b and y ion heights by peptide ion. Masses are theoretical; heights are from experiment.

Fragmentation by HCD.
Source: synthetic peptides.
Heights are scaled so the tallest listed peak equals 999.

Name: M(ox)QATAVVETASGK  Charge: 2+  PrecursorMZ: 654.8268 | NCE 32
[147.113, 64] "y1"
[204.134, 149] "y2"
[276.101, 999] "b2"
[291.166, 319] "y3"
[347.138, 786] "b3"
[362.203, 234] "y4"
[448.186, 149] "b4"
[463.251, 404] "y5"
[519.223, 64] "b5"
[592.294, 404] "y6"
[618.292, 64] "b6"
[691.362, 659] "y7"
[717.360, 21] "b7"
[790.430, 510] "y8"
[861.468, 553] "y9"
[962.515, 850] "y10"
[1033.552, 744] "y11"
[1161.611, 64] "y12"

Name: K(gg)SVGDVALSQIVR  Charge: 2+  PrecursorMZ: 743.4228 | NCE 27
[175.119, 130] "y1"
[274.187, 90] "y2"
[330.177, 260] "b2"
[387.271, 70] "y3"
[429.246, 480] "b3"
[486.267, 90] "b4"
[601.294, 150] "b5"
[602.362, 300] "y5"
[700.362, 210] "b6"
[715.446, 290] "y6"
[771.400, 120] "b7"
[786.483, 559] "y7"
[884.484, 150] "b8"
[885.552, 320] "y8"
[971.516, 30] "b9"
[1000.579, 220] "y9"
[1057.600, 999] "y10"
[1099.574, 30] "b10"
[1156.668, 689] "y11"
[1212.658, 60] "b11"
[1243.700, 290] "y12"
[1311.727, 80] "b12"

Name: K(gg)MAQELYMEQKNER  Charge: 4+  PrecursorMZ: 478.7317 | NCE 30
[175.119, 90] "y1"
[223.115, 10] "b3²⁺"
[287.144, 10] "b4²⁺"
[304.162, 20] "y2"
[337.683, 30] "y5²⁺"
[351.666, 30] "b5²⁺"
[366.506, 20] "y8³⁺"
[374.186, 200] "b2"
[402.204, 70] "y6²⁺"
[404.201, 20] "y9³⁺"
[418.204, 120] "y3"
[445.223, 230] "b3"
[447.215, 20] "y10³⁺"
[467.724, 460] "y7²⁺"
[546.299, 150] "y4"
[549.256, 999] "y8²⁺"
[573.281, 170] "b4"
[605.798, 350] "y9²⁺"
[670.319, 250] "y10²⁺"
[674.358, 200] "y5"
[702.324, 260] "b5"
[734.348, 60] "y11²⁺"
[769.867, 40] "y12²⁺"
[803.401, 320] "y6"
[815.408, 50] "b6"
[934.441, 210] "y7"
[1097.504, 90] "y8"

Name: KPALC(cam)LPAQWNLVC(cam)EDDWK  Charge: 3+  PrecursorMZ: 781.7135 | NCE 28
[147.113, 100] "y1"
[226.155, 50] "b2"
[285.657, 10] "b5²⁺"
[297.192, 40] "b3"
[333.192, 360] "y2"
[342.199, 30] "b6²⁺"
[390.725, 70] "b7²⁺"
[410.276, 80] "b4"
[426.244, 70] "b8²⁺"
[426.663, 40] "y6²⁺"
[448.219, 100] "y3"
[476.197, 70] "y7²⁺"
[490.273, 140] "b9²⁺"
[532.740, 30] "y8²⁺"
[563.246, 110] "y4"
[570.307, 150] "b5"
[583.313, 130] "b10²⁺"
[640.334, 230] "b11²⁺"
[682.801, 20] "y10²⁺"
[683.391, 609] "b6"
[692.289, 170] "y5"
[696.876, 250] "b12²⁺"
[746.411, 30] "b13²⁺"
[780.444, 20] "b7"
[830.875, 40] "y13²⁺"
[851.481, 290] "b8"
[852.319, 999] "y6"
[951.388, 799] "y7"
[979.539, 559] "b9"
[1064.472, 300] "y8"
[1165.619, 90] "b10"
[1178.515, 280] "y9"
[1279.662, 60] "b11"
[1364.594, 120] "y10"
[1392.746, 30] "b12"

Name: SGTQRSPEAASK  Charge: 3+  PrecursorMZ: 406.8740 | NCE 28
[145.061, 300] "b2"
[147.113, 430] "y1"
[234.145, 290] "y2"
[246.108, 80] "b3"
[301.661, 170] "y6²⁺"
[305.182, 160] "y3"
[376.219, 300] "y4"
[423.227, 310] "y8²⁺"
[487.257, 849] "y9²⁺"
[505.262, 140] "y5"
[537.781, 999] "y10²⁺"
[566.291, 879] "y11²⁺"
[602.314, 240] "y6"
[617.300, 70] "b6"
[985.470, 50] "b10"

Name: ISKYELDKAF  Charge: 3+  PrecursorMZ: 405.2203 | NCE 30
[166.086, 759] "y1"
[183.113, 20] "y3²⁺"
[201.123, 80] "b2"
[237.123, 400] "y2"
[329.218, 30] "b3"
[365.218, 420] "y3"
[443.221, 30] "y7²⁺"
[480.245, 500] "y4"
[492.282, 50] "b4"
[507.269, 350] "y8²⁺"
[550.785, 999] "y9²⁺"
[593.329, 450] "y5"
[621.324, 180] "b5"
[722.372, 360] "y6"
[849.435, 60] "b7"
[885.435, 759] "y7"

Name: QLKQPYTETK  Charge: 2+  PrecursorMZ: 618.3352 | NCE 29
[147.113, 130] "y1"
[242.150, 80] "b2"
[248.160, 370] "y2"
[370.245, 90] "b3"
[377.203, 30] "y3"
[478.251, 100] "y4"
[497.764, 140] "y8²⁺"
[498.303, 80] "b4"
[554.306, 20] "y9²⁺"
[641.314, 60] "y5"
[738.367, 999] "y6"
[866.425, 190] "y7"
[994.520, 330] "y8"

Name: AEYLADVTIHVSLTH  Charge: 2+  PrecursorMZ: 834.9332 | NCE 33
[156.077, 949] "y1"
[201.087, 789] "b2"
[257.124, 240] "y2"
[364.150, 999] "b3"
[370.208, 50] "y3"
[457.241, 300] "y4"
[477.234, 170] "b4"
[503.788, 70] "y9²⁺"
[548.271, 50] "b5"
[556.309, 200] "y5"
[561.301, 50] "y10²⁺"
[596.820, 120] "y11²⁺"
[653.362, 100] "y12²⁺"
[663.298, 110] "b6"
[693.368, 500] "y6"
[734.893, 50] "y13²⁺"
[806.452, 140] "y7"
[907.500, 340] "y8"
[1006.568, 180] "y9"
[1113.557, 70] "b10"
[1121.595, 370] "y10"
[1192.632, 509] "y11"
[1212.626, 50] "b11"
[1299.658, 50] "b12"
[1305.716, 110] "y12"
[1468.779, 50] "y13"

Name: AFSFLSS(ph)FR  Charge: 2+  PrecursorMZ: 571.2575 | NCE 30
[175.119, 110] "y1"
[219.113, 809] "b2"
[306.145, 330] "b3"
[322.187, 290] "y2"
[345.155, 70] "y5²⁺"
[418.689, 40] "y6²⁺"
[489.186, 110] "y3"
[576.218, 310] "y4"
[689.302, 579] "y5"
[836.370, 350] "y6"
[923.402, 999] "y7"